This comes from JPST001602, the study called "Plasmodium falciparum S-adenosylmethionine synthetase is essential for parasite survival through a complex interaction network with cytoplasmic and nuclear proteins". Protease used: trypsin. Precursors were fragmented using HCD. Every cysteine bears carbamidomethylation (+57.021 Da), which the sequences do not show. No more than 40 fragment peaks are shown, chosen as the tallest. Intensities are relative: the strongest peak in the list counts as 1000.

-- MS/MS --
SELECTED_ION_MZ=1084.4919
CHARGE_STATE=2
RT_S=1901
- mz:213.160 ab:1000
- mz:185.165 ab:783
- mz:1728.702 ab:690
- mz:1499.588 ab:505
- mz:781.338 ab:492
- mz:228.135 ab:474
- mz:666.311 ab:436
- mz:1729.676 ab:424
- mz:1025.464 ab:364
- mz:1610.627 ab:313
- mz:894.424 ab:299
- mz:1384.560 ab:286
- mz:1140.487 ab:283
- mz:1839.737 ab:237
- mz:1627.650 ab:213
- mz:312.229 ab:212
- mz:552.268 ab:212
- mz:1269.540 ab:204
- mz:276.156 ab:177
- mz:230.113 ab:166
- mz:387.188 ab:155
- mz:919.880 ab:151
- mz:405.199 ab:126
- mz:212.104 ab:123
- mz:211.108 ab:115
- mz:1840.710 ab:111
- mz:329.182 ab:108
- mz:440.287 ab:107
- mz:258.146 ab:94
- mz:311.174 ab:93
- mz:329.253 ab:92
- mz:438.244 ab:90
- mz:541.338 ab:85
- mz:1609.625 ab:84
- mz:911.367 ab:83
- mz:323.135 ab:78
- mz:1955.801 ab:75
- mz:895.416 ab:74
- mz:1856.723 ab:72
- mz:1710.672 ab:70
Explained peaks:
185.165 a_2
212.104 internal QT-H2O
213.160 b_2
228.135 internal VQ
230.113 internal QT
258.146 y_2-H2O
276.156 y_2
311.174 internal VQT-H2O
312.229 b_3
329.182 internal VQT
387.188 y_3-H2O
405.199 y_3
440.287 b_4
541.338 b_5
552.268 y_4
666.311 y_5
781.338 y_6
894.424 y_7
919.880 y_15-H2O^2+
1025.464 y_8
1140.487 y_9
1269.540 y_10
1384.560 y_11
1499.588 y_12
1609.625 y_13-H2O
1610.627 y_13-NH3
1627.650 y_13
1710.672 y_14-H2O
1728.702 y_14
1839.737 y_15-NH3
Call: LVVQTQDDEDMLDNFEEK
P(correct): 0.99
Mods: none
Elemental formula: C91H142N22O37S
Bonds covered: 15 of 17
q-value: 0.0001
Stretches of unproven order: L1-V2, E17-K18